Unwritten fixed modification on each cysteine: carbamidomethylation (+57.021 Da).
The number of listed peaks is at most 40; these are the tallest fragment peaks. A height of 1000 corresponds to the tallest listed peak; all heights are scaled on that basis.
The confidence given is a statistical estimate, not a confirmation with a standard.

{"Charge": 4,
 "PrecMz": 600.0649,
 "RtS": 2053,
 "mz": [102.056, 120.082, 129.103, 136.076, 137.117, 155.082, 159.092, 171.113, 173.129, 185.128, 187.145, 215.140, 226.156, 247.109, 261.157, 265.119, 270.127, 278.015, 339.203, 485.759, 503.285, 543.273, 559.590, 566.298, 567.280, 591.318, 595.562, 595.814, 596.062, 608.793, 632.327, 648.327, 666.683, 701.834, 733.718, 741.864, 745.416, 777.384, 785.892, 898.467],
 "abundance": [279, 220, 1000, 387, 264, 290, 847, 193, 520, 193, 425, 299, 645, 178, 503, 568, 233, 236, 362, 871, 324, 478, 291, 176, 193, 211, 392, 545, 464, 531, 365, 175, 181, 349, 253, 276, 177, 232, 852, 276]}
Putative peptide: QASITTPKPAEKDNGNIELENK (0.90)
Modified residues: none; Share of listed intensity explained: 37%; Bond coverage: 7 of 21; Organism: Homo sapiens; Neutral mass: 2396.230 Da; Order taken from the database: Q1-I4, P7-K8, P9-N16, L19-E20, N21-K22
Explained peaks: imm(E) = 102.06, y1-H2O = 129.10, y2 = 261.16, y4 = 503.29, precursor-H2O^4 = 595.56, precursor-NH3^4 = 595.81, precursor-NH3^4 isotope = 596.06, y5 = 632.33, y18^3 = 666.68, y6 = 745.42, y14-NH3^2 = 777.38, y14^2 = 785.89, y16^2 = 898.47

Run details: The sample under study is from Homo sapiens. Recorded for this sample: extract: whole proteome; method: triplex SILAC (light/medium/heavy), basic reversed-phase fractionation, Q Exactive; silac mix: light DMSO, medium lenalidomide 1 uM, heavy lenalidomide 10 uM; fraction: 14. Cleaved with trypsin. The fragmentation method was HCD.